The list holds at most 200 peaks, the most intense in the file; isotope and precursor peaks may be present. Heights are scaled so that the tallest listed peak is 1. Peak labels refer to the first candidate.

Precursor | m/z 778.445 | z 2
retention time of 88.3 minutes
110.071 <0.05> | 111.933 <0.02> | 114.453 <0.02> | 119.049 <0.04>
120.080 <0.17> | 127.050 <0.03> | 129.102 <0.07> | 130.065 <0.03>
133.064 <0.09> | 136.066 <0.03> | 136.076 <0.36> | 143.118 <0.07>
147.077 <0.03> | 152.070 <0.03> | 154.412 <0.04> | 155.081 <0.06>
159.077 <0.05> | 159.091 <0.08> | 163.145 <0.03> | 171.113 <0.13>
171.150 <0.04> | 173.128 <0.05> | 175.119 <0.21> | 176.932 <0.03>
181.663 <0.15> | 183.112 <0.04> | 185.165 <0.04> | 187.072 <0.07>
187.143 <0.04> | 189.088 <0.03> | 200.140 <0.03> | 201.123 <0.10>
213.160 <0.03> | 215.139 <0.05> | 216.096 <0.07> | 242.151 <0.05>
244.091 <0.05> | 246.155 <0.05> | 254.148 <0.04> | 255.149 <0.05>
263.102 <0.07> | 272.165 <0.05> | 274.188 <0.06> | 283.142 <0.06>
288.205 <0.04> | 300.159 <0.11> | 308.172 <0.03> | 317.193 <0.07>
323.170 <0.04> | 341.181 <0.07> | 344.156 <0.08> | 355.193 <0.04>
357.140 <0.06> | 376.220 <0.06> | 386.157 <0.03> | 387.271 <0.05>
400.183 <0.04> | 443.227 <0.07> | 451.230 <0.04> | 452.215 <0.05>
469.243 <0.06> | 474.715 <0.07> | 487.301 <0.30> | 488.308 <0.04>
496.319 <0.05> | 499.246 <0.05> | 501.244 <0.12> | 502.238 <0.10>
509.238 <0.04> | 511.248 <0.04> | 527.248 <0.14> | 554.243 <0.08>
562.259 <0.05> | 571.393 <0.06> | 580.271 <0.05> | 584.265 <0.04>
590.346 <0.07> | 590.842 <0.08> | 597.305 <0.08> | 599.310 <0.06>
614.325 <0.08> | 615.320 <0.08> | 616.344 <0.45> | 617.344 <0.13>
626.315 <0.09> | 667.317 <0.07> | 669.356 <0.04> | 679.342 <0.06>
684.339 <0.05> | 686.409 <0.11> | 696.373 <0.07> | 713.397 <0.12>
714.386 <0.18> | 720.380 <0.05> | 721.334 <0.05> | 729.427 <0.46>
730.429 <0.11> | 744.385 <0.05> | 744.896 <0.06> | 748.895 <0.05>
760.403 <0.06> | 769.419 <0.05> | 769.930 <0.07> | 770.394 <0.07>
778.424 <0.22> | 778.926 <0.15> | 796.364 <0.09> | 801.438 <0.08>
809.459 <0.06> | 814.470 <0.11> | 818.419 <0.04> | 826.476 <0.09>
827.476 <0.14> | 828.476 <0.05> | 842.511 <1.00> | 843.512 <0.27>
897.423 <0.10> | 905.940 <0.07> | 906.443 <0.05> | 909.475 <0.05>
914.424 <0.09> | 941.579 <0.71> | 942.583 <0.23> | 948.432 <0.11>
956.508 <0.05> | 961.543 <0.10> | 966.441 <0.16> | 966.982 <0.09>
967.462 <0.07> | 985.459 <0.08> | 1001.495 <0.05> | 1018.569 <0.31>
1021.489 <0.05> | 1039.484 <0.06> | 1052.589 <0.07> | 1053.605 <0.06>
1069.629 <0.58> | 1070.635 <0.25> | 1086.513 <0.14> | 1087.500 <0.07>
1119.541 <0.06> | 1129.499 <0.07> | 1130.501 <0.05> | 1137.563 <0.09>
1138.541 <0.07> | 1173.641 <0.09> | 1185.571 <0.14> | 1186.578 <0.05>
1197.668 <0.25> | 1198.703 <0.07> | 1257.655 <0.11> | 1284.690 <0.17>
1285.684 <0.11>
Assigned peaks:
ion	m/z
y1	175.119
y2	246.155
y3	317.193
y5	487.301
y6	616.344
y7	729.427
y8	842.511
y9	941.579
y10	1069.629
b2	171.113
b3	272.165
b6	615.320
b7	714.386
b8	827.476
y6-NH3	599.310
y11-H2O^2	590.346
y11-NH3^2	590.842
y14-NH3^2	713.397
b3-H2O	254.148
b4-H2O	341.181
b5-H2O	469.243
b6-H2O	597.305
b7-H2O	696.373
b8-H2O	809.459
a2	143.118
parent-NH3^2	769.930
internal GT	159.077
internal VL-CO	185.165
internal EG	187.072
internal TS	189.088
internal VL	213.160
internal SQ	216.096
internal GLA	242.151
internal SQQ	344.156
internal SQQV	443.227
y5 M+1	488.308
y6 M+1	617.344
y7 M+1	730.429
b8 M+1	828.476
y8 M+1	843.512
y9 M+1	942.583
y10 M+1	1070.635
Putative peptide: LGTSQQVLIEGLAAR (firm, 99%)
Formula: C67H118N20O22
Share of listed intensity explained: 45%
Source protein: Uncharacterized HTH-type transcriptional regulator Rv2250c (Rv2250c, P9WMC5)
Protein positions: 117-131
Protein's organism: Mycobacterium tuberculosis
Observed mass: 1554.875 Da
Residues the ladder does not order: L1-G2, S4-Q5, G11-L12

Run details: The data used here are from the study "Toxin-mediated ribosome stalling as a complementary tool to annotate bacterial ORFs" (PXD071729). Organism of origin: Mycobacterium tuberculosis H37Rv. Digestion of the proteins employed trypsin. Spectra from Orbitrap Eclipse.